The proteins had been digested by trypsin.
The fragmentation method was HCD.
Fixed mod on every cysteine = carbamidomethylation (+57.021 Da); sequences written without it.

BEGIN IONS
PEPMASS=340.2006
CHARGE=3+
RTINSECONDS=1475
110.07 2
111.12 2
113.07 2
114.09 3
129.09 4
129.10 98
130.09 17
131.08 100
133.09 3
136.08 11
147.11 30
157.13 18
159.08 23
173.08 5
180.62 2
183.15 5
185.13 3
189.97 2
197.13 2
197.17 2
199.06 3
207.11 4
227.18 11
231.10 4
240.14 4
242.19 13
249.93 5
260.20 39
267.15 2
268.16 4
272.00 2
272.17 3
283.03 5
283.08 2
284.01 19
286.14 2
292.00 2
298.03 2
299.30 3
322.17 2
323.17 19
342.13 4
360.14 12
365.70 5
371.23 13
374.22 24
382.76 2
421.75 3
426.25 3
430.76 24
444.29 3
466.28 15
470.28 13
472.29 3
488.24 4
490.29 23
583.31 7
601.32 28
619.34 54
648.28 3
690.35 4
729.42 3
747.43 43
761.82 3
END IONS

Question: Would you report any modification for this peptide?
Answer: The answer is no.

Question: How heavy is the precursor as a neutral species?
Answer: (m/z − 1.00728) × 3 = 1017.580 Da.

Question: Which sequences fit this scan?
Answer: SALKETEIK
ID confidence: 99%

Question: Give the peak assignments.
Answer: {"a2": 131.08, "y1-H2O": 129.10, "y5": 619.34, "y6": 747.43, "y2": 260.20, "y1": 147.11, "y5-H2O": 601.32, "y6^2": 374.22, "y7^2": 430.76, "y4": 490.29, "b2": 159.08, "int. AL-CO": 157.13, "y1-NH3": 130.09, "y8^2": 466.28, "y3-H2O": 371.23, "y2-H2O": 242.19, "int. ETE": 360.14, "y6-NH3^2": 365.70, "int. ETE-H2O": 342.13, "int. ET": 231.10, "int. KETE": 488.24, "y6-H2O": 729.42, "y7-H2O^2": 421.75, "int. AL": 185.13}